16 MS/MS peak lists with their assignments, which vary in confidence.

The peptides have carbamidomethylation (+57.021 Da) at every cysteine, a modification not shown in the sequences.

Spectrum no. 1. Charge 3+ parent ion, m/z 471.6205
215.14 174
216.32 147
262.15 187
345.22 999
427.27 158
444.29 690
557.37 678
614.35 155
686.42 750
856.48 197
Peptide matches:
#1 VKVGETIEIVGIR 90%
Marked peaks:
215.14 174 internal TI
216.32 147 ?
262.15 187 ?
345.22 999 y3
427.27 158 y4-17
444.29 690 y4
557.37 678 y5
614.35 155 b6
686.42 750 y6
856.48 197 b8

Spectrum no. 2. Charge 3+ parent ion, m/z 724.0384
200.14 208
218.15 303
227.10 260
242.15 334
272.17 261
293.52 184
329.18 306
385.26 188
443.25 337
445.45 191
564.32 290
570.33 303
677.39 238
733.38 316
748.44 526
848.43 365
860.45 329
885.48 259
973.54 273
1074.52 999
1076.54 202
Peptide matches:
#1 ALGYM[Oxidation]YDKDLVHALFAQAK 90%
Marked peaks:
200.14 208 y2-18
218.15 303 y2
227.10 260 ?
242.15 334 b3
272.17 261 ?
293.52 184 ?
329.18 306 y3-17
385.26 188 ?
443.25 337 y8^2+
445.45 191 ?
564.32 290 y5
570.33 303 ?
677.39 238 y6
733.38 316 ?
748.44 526 y7
848.43 365 ?
860.45 329 ?
885.48 259 y8
973.54 273 ?
1074.52 999 ?
1076.54 202 ?

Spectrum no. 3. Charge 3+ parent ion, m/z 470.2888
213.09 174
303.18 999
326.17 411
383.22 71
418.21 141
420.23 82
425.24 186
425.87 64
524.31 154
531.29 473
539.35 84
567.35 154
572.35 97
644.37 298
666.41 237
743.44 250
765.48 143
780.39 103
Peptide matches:
#1 KIPDIVVIIDQR 99%
Marked peaks:
213.09 174 internal PD
303.18 999 y2
326.17 411 internal IPD
383.22 71 ?
418.21 141 y3
420.23 82 ?
425.24 186 internal PDIV
425.87 64 ?
524.31 154 internal PDIVV
531.29 473 y4
539.35 84 a5
567.35 154 b5
572.35 97 ?
644.37 298 y5
666.41 237 b6
743.44 250 y6
765.48 143 b7
780.39 103 ?

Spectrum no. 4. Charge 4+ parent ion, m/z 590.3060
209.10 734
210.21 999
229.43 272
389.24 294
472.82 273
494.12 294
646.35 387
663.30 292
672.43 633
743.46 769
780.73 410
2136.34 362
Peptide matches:
#1 AHGSTEGVTHHVDTSVAGLLIEK 60%
#2 another sequence or form 40%
Marked peaks:
209.10 734 b2
210.21 999 ?
229.43 272 ?
389.24 294 y3
472.82 273 ?
494.12 294 ?
646.35 387 ?
663.30 292 ?
672.43 633 y6
743.46 769 y7
780.73 410 ?
2136.34 362 ?

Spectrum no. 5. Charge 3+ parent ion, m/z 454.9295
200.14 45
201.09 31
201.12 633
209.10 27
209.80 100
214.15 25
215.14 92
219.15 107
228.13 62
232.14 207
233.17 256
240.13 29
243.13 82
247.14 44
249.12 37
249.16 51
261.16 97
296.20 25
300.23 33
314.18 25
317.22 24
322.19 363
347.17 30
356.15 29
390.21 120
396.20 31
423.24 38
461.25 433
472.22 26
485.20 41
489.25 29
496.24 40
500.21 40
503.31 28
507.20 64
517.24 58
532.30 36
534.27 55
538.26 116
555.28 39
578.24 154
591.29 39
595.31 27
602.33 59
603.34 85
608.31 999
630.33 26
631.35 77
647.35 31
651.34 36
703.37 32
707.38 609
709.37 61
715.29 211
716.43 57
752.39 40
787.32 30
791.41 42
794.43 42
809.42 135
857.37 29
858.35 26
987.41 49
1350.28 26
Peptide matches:
#1 KYNQILASQGLK 90%
Marked peaks:
200.14 45 ?
201.09 31 ?
201.12 633 ?
209.10 27 ?
209.80 100 ?
214.15 25 ?
215.14 92 ?
219.15 107 ?
228.13 62 ?
232.14 207 ?
233.17 256 ?
240.13 29 ?
243.13 82 ?
247.14 44 ?
249.12 37 ?
249.16 51 ?
261.16 97 ?
296.20 25 ?
300.23 33 ?
314.18 25 ?
317.22 24 y3
322.19 363 ?
347.17 30 ?
356.15 29 ?
390.21 120 ?
396.20 31 ?
423.24 38 ?
461.25 433 ?
472.22 26 ?
485.20 41 ?
489.25 29 ?
496.24 40 ?
500.21 40 ?
503.31 28 ?
507.20 64 ?
517.24 58 b4-17
532.30 36 y5
534.27 55 b4
538.26 116 ?
555.28 39 ?
578.24 154 ?
591.29 39 ?
595.31 27 ?
602.33 59 ?
603.34 85 y6
608.31 999 ?
630.33 26 b5-17
631.35 77 ?
647.35 31 b5
651.34 36 ?
703.37 32 ?
707.38 609 ?
709.37 61 ?
715.29 211 ?
716.43 57 y7
752.39 40 ?
787.32 30 ?
791.41 42 ?
794.43 42 ?
809.42 135 ?
857.37 29 ?
858.35 26 ?
987.41 49 ?
1350.28 26 ?

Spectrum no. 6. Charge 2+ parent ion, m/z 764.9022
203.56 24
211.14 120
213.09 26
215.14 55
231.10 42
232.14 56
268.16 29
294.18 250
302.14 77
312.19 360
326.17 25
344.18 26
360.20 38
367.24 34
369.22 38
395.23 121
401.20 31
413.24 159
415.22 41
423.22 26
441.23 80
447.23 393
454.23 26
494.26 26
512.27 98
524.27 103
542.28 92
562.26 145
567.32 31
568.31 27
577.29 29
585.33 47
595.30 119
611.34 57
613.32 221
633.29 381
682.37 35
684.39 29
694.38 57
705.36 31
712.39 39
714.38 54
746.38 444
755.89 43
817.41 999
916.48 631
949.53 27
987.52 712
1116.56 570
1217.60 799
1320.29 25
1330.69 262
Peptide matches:
#1 TPLTEAVALADSQGR 99%
Marked peaks:
203.56 24 ?
211.14 120 internal PL
213.09 26 internal TE-18
215.14 55 internal LT
231.10 42 internal TE
232.14 56 y2
268.16 29 ?
294.18 250 b3-18
302.14 77 internal TEA
312.19 360 b3
326.17 25 internal LTE-18
344.18 26 internal LTE
360.20 38 y3
367.24 34 ?
369.22 38 ?
395.23 121 b4-18
401.20 31 internal TEAV
413.24 159 b4
415.22 41 internal LTEA
423.22 26 ?
441.23 80 internal PLTE
447.23 393 y4
454.23 26 ?
494.26 26 y10^2+
512.27 98 internal PLTEA
524.27 103 b5-18
542.28 92 b5
562.26 145 y5
567.32 31 ?
568.31 27 ?
577.29 29 ?
585.33 47 a6
595.30 119 b6-18
611.34 57 internal PLTEAV
613.32 221 b6
633.29 381 y6
682.37 35 ?
684.39 29 a7
694.38 57 b7-18
705.36 31 y14-18^2+
712.39 39 b7
714.38 54 y14^2+
746.38 444 y7
755.89 43 precursor-18^2+
817.41 999 y8
916.48 631 y9
949.53 27 b10-18
987.52 712 y10
1116.56 570 y11
1217.60 799 y12
1320.29 25 ?
1330.69 262 y13

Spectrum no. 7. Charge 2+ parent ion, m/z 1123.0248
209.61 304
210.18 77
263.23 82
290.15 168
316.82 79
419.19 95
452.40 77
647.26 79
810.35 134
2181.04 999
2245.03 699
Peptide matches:
#1 AATLGFVDLM[Oxidation]REDYVEEDR 60%
#2 another sequence or form 40%
Marked peaks:
209.61 304 ?
210.18 77 ?
263.23 82 ?
290.15 168 y2
316.82 79 ?
419.19 95 y3
452.40 77 ?
647.26 79 ?
810.35 134 y6
2181.04 999 ?
2245.03 699 precursor

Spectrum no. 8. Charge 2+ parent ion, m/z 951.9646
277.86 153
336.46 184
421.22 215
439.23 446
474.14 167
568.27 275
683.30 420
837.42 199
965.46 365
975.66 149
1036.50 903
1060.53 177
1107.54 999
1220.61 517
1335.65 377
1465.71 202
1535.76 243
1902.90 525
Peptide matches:
#1 [Gln->pyro-Glu]-QQKAEDLAAQYEQELR 99%
Marked peaks:
277.86 153 ?
336.46 184 ?
421.22 215 b4-18
439.23 446 b4
474.14 167 ?
568.27 275 b5
683.30 420 b6
837.42 199 y6
965.46 365 y7
975.66 149 ?
1036.50 903 y8
1060.53 177 ?
1107.54 999 y9
1220.61 517 y10
1335.65 377 y11
1465.71 202 ?
1535.76 243 y13
1902.90 525 ?

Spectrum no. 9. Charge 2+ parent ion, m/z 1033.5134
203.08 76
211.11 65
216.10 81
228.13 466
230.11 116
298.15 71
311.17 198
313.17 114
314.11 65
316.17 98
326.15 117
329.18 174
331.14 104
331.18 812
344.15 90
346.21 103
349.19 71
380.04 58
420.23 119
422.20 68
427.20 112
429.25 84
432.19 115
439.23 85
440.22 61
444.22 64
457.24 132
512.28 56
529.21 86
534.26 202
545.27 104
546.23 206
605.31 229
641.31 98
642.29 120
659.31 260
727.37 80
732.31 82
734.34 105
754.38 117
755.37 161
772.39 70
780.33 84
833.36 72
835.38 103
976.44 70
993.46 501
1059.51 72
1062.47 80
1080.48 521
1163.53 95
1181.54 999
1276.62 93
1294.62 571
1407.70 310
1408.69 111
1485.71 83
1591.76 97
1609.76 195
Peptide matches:
#1 KPSCVSLLTKPGCPYCAK 60%
#2 another sequence or form 40%
Marked peaks:
203.08 76 ?
211.11 65 ?
216.10 81 ?
228.13 466 ?
230.11 116 ?
298.15 71 ?
311.17 198 ?
313.17 114 ?
314.11 65 ?
316.17 98 ?
326.15 117 ?
329.18 174 ?
331.14 104 ?
331.18 812 ?
344.15 90 ?
346.21 103 ?
349.19 71 ?
380.04 58 ?
420.23 119 ?
422.20 68 ?
427.20 112 ?
429.25 84 ?
432.19 115 ?
439.23 85 ?
440.22 61 ?
444.22 64 ?
457.24 132 ?
512.28 56 ?
529.21 86 ?
534.26 202 ?
545.27 104 ?
546.23 206 ?
605.31 229 ?
641.31 98 b6-18
642.29 120 b6-17
659.31 260 b6
727.37 80 ?
732.31 82 ?
734.34 105 ?
754.38 117 b7-18
755.37 161 b7-17
772.39 70 b7
780.33 84 ?
833.36 72 ?
835.38 103 ?
976.44 70 ?
993.46 501 ?
1059.51 72 ?
1062.47 80 ?
1080.48 521 y9
1163.53 95 y10-18
1181.54 999 y10
1276.62 93 y11-18
1294.62 571 y11
1407.70 310 y12
1408.69 111 ?
1485.71 83 ?
1591.76 97 ?
1609.76 195 ?

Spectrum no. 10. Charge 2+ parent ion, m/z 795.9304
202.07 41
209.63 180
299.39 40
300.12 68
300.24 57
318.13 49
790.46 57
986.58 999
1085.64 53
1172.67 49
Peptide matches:
#1 TTDTSVPVNIYRPK 90%
Marked peaks:
202.07 41 ?
209.63 180 ?
299.39 40 ?
300.12 68 b3-18
300.24 57 ?
318.13 49 b3
790.46 57 y6
986.58 999 y8
1085.64 53 y9
1172.67 49 y10

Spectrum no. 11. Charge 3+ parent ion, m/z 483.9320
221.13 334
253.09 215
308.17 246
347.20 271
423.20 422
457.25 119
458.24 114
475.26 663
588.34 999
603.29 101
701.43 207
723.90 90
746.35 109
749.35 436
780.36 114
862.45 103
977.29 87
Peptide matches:
#1 AVHDPTQILQTAR 99%
Marked peaks:
221.13 334 ?
253.09 215 internal HD
308.17 246 b3
347.20 271 y3
423.20 422 b4
457.25 119 y4-18
458.24 114 y4-17
475.26 663 y4
588.34 999 y5
603.29 101 b6-18
701.43 207 y6
723.90 90 ?
746.35 109 ?
749.35 436 b7
780.36 114 ?
862.45 103 b8
977.29 87 ?

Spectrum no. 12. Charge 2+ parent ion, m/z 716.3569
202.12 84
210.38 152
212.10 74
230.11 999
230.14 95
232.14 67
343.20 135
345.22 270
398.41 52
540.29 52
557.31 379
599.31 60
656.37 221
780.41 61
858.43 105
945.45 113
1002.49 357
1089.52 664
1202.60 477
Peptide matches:
#1 TQLSGSSDVPDLGR 99%
Marked peaks:
202.12 84 a2
210.38 152 ?
212.10 74 b2-18
230.11 999 b2
230.14 95 ?
232.14 67 y2
343.20 135 b3
345.22 270 y3
398.41 52 ?
540.29 52 y5-17
557.31 379 y5
599.31 60 ?
656.37 221 y6
780.41 61 ?
858.43 105 y8
945.45 113 y9
1002.49 357 y10
1089.52 664 y11
1202.60 477 y12

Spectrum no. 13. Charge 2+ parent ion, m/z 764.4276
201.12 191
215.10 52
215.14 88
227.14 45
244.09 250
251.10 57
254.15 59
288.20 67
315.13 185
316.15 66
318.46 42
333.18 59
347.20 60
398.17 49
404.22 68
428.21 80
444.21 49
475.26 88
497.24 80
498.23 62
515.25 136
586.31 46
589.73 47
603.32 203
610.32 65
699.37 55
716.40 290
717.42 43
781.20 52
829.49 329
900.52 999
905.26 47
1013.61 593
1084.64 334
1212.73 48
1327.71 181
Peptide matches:
#1 TVDQAIALIQAGATR 99%
Marked peaks:
201.12 191 b2
215.10 52 internal VD
215.14 88 ?
227.14 45 ?
244.09 250 internal DQ
251.10 57 ?
254.15 59 ?
288.20 67 ?
315.13 185 internal DQA
316.15 66 b3
318.46 42 ?
333.18 59 ?
347.20 60 y3
398.17 49 ?
404.22 68 y4
428.21 80 internal DQAI
444.21 49 b4
475.26 88 y5
497.24 80 b5-18
498.23 62 b5-17
515.25 136 b5
586.31 46 ?
589.73 47 ?
603.32 203 y6
610.32 65 b6-18
699.37 55 b7
716.40 290 y7
717.42 43 ?
781.20 52 ?
829.49 329 y8
900.52 999 y9
905.26 47 ?
1013.61 593 y10
1084.64 334 y11
1212.73 48 y12
1327.71 181 y13

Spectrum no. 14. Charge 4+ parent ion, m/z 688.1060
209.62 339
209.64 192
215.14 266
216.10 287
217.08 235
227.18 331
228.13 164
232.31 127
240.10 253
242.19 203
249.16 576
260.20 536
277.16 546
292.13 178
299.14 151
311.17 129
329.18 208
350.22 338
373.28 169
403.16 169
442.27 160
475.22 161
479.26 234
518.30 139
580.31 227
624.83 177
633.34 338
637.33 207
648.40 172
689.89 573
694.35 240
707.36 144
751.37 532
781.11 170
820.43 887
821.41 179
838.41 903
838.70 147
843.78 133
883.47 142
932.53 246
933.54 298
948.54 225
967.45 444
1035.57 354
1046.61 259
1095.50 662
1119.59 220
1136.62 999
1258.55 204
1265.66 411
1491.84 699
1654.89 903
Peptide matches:
#1 VLHETGGGSEQYIIETSKGDQFLLK 99%
Marked peaks:
209.62 339 ?
209.64 192 ?
215.14 266 ?
216.10 287 internal TGG
217.08 235 internal SE
227.18 331 internal II
228.13 164 ?
232.31 127 ?
240.10 253 ?
242.19 203 ?
249.16 576 internal YI-28
260.20 536 y2
277.16 546 internal YI
292.13 178 internal QY
299.14 151 ?
311.17 129 ?
329.18 208 ?
350.22 338 b3
373.28 169 y3
403.16 169 ?
442.27 160 ?
475.22 161 b10-18^2+
479.26 234 b4
518.30 139 y9^2+
580.31 227 b5
624.83 177 y11-17^2+
633.34 338 y11^2+
637.33 207 b6
648.40 172 y5
689.89 573 y12^2+
694.35 240 b7
707.36 144 ?
751.37 532 b8
781.11 170 ?
820.43 887 ?
821.41 179 ?
838.41 903 b9
838.70 147 ?
843.78 133 ?
883.47 142 y15-17^2+
932.53 246 ?
933.54 298 ?
948.54 225 y8
967.45 444 b10
1035.57 354 y9
1046.61 259 ?
1095.50 662 b11
1119.59 220 y10-17
1136.62 999 y10
1258.55 204 b12
1265.66 411 y11
1491.84 699 y13
1654.89 903 y14

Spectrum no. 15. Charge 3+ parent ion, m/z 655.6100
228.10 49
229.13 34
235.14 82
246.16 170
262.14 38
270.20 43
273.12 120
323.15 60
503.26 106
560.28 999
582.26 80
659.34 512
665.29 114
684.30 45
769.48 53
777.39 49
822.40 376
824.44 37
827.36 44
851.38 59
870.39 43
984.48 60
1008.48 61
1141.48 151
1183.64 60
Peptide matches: none found

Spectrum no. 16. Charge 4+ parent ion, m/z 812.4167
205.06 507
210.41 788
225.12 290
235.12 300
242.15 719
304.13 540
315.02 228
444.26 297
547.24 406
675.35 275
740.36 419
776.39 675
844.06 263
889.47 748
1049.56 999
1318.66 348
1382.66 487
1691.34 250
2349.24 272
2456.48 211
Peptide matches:
#1 GM[Oxidation]VLAKPGSITPHTNFEAEVYVLTKEEGGR 60%
#2 another sequence or form 40%
Marked peaks:
205.06 507 b2
210.41 788 ?
225.12 290 ?
235.12 300 ?
242.15 719 ?
304.13 540 b3
315.02 228 ?
444.26 297 ?
547.24 406 y5
675.35 275 y6
740.36 419 ?
776.39 675 y7
844.06 263 ?
889.47 748 y8
1049.56 999 ?
1318.66 348 ?
1382.66 487 ?
1691.34 250 ?
2349.24 272 ?
2456.48 211 ?

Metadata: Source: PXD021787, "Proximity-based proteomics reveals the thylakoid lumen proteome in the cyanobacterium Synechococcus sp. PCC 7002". Species in the dataset: Synechococcus sp. and Picosynechococcus sp. PCC 7002. Digest: trypsin. These spectra were measured on Q Exactive HF-X. Processing: isotope clusters collapsed and converted to charge 1; other peaks left as measured.